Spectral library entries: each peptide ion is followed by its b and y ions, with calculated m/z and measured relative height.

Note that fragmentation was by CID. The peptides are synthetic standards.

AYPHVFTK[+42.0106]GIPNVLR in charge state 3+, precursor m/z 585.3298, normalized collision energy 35
mz[235.108] = 1 "b2"
mz[299.687] = 12 "y5++"
mz[356.229] = 1 "y6++"
mz[469.793] = 2 "y8++"
mz[493.758] = 3 "b8++"
mz[501.314] = 2 "y4"
mz[520.317] = 2 "y9++"
mz[522.269] = 24 "b9++"
mz[578.811] = 19 "b10++"
mz[598.367] = 100 "y5"
mz[711.451] = 1 "y6"
mz[760.441] = 9 "y13++"
mz[768.473] = 3 "y7"
mz[790.435] = 2 "b14++"
mz[1043.531] = 12 "b9"
mz[1156.615] = 6 "b10"

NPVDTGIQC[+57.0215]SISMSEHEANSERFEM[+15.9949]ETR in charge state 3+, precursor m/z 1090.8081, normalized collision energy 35
mz[426.198] = 3 "b4"
mz[492.732] = 3 "y7++"
mz[527.246] = 3 "b5"
mz[552.245] = 2 "y4"
mz[584.267] = 4 "b6"
mz[600.769] = 3 "y9++"
mz[657.791] = 1 "y10++"
mz[681.287] = 2 "y5"
mz[693.309] = 5 "y11++"
mz[697.352] = 6 "b7"
mz[757.831] = 5 "y12++"
mz[825.410] = 4 "b8"
mz[826.360] = 10 "y13++"
mz[828.356] = 2 "y6"
mz[878.885] = 2 "b16++"
mz[890.881] = 2 "y14++"
mz[934.397] = 12 "y15++"
mz[943.406] = 3 "b17++"
mz[984.457] = 5 "y7"
mz[985.441] = 3 "b9"
mz[999.918] = 9 "y16++"
mz[1035.946] = 2 "b19++"
mz[1043.434] = 27 "y17++"
mz[1079.462] = 20 "b20++"
mz[1113.499] = 2 "y8"
mz[1143.984] = 15 "b21++"
mz[1185.557] = 3 "b11"
mz[1222.034] = 2 "b22++"
mz[1223.507] = 26 "y20++"
mz[1272.589] = 2 "b12"
mz[1287.536] = 44 "y21++"
mz[1295.568] = 2 "b23++"
mz[1314.574] = 2 "y10"
mz[1344.078] = 13 "y22++"
mz[1360.090] = 4 "b24++"
mz[1372.589] = 38 "y23++"
mz[1385.611] = 2 "y11"
mz[1403.629] = 1 "b13"
mz[1423.113] = 27 "y24++"
mz[1480.626] = 100 "y25++"
mz[1490.661] = 2 "b14"
mz[1498.129] = 9 "b26++"
mz[1530.161] = 3 "y26++"
mz[1548.653] = 3 "b27++"

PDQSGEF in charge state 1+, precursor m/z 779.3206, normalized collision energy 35
mz[295.129] = 1 "y2"
mz[341.146] = 36 "b3"
mz[428.178] = 15 "b4"
mz[439.182] = 1 "y4"
mz[485.199] = 15 "b5"
mz[567.241] = 14 "y5"
mz[614.242] = 100 "b6"
mz[682.268] = 4 "y6"

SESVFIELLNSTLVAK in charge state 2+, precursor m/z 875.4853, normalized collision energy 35
mz[304.114] = 2 "b3"
mz[317.218] = 3 "y3"
mz[403.182] = 5 "b4"
mz[430.302] = 5 "y4"
mz[531.350] = 6 "y5"
mz[550.251] = 4 "b5"
mz[600.864] = 2 "y11++"
mz[618.382] = 9 "y6"
mz[663.335] = 8 "b6"
mz[674.398] = 2 "y12++"
mz[732.425] = 38 "y7"
mz[767.448] = 2 "y14++"
mz[792.377] = 6 "b7"
mz[831.969] = 3 "y15++"
mz[845.509] = 29 "y8"
mz[905.461] = 5 "b8"
mz[958.593] = 29 "y9"
mz[1018.546] = 11 "b9"
mz[1087.636] = 75 "y10"
mz[1132.589] = 4 "b10"
mz[1200.720] = 43 "y11"
mz[1219.620] = 4 "b11"
mz[1320.668] = 2 "b12"
mz[1347.788] = 100 "y12"
mz[1433.752] = 3 "b13"
mz[1446.857] = 2 "y13"
mz[1532.821] = 9 "b14"
mz[1533.889] = 4 "y14"
mz[1603.858] = 5 "b15"